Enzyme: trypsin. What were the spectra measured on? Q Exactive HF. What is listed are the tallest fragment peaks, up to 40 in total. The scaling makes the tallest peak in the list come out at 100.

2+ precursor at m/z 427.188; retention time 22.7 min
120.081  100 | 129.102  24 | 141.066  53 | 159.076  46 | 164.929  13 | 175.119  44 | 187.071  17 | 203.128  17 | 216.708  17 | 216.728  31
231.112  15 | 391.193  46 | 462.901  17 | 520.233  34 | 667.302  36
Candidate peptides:
  GEFESER [80%]
Observed mass: 852.361 Da
Marked peaks: 120.081 is immonium F | 159.076 is a2 | 391.193 is y3 | 175.119 is y1 | 667.302 is y5 | 520.233 is y4 | 187.071 is b2